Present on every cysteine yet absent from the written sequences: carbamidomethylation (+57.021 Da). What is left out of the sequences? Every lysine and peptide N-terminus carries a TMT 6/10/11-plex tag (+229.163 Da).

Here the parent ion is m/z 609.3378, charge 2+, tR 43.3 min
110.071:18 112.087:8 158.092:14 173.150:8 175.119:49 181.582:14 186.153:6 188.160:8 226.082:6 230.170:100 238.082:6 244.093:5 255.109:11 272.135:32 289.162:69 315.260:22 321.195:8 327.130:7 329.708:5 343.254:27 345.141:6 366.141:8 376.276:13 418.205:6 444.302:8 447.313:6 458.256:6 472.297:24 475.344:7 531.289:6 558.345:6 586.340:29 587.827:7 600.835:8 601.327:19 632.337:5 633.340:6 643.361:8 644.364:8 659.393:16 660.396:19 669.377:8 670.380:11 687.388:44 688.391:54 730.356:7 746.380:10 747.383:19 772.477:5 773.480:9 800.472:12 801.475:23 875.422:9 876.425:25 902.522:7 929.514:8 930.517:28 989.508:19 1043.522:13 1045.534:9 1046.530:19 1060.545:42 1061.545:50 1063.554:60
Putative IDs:
- LENTIENR - very high, 99%
Modifications: only the fixed ones
Elemental formula: C48[13C]4H89N14[15N]O18
Calculated mass: 1216.6615 Da
Matched intensity: 47%
Backbone bonds with an ion: 7 of 7
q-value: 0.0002
From protein: Fructose-bisphosphate aldolase (FBPA, Q7KQL9)
Taxon: Plasmodium falciparum
Precursor neutral mass: 1216.661 Da
Order taken from the database: none
Peak labels:
110.071 18 ?
112.087 8 imm. R-NH3
158.092 14 y1-NH3
173.150 8 ?
175.119 49 y1
181.582 14 ?
186.153 6 ?
188.160 8 ?
226.082 6 ?
230.170 100 tag ion
238.082 6 ?
244.093 5 ?
255.109 11 ?
272.135 32 y2-NH3
289.162 69 y2
315.260 22 a1
321.195 8 ?
327.130 7 int(ENT-H2O)
329.708 5 ?
343.254 27 b1
345.141 6 int(ENT)
366.141 8 ?
376.276 13 ?
418.205 6 y3
444.302 8 a2
447.313 6 ?
458.256 6 ?
472.297 24 b2
475.344 7 ?
531.289 6 y4
558.345 6 a3
586.340 29 b3
587.827 7 ?
600.835 8 ?
601.327 19 ?
632.337 5 y5
633.340 6 ?
643.361 8 ?
644.364 8 ?
659.393 16 a4
660.396 19 ?
669.377 8 b4-H2O
670.380 11 ?
687.388 44 b4
688.391 54 ?
730.356 7 ?
746.380 10 y6
747.383 19 ?
772.477 5 a5
773.480 9 ?
800.472 12 b5
801.475 23 ?
875.422 9 y7
876.425 25 ?
902.522 7 ?
929.514 8 b6
930.517 28 ?
989.508 19 ?
1043.522 13 ?
1045.534 9 ?
1046.530 19 ?
1060.545 42 ?
1061.545 50 ?
1063.554 60 ?

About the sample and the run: Sample species: Plasmodium falciparum 3D7. Saponin-lysed schizont pellets, urea lysis, LysC/trypsin digestion, TMT10plex labelling and pooling, SMOAC (TiO2 then Fe-NTA) phosphopeptide enrichment, basic reversed-phase fractionation; Orbitrap Eclipse with HCD MS2 or SPS-MS3 acquisition. Experimental condition: strain: 3D7 DiCre PP7-HA:loxP; material: schizonts (saponin-lysed parasite pellet); medium: RPMI 1640 with Albumax II in human erythrocytes; extract: SMOAC phosphopeptide enrichment, basic reversed-phase fractionation; tmt channels: vehicle (DMSO) vs rapamycin-induced PP7 disruption, 5 each; fraction: fraction 4. The proteins underwent trypsin digestion. Instrument and fragmentation method: Orbitrap Eclipse, HCD.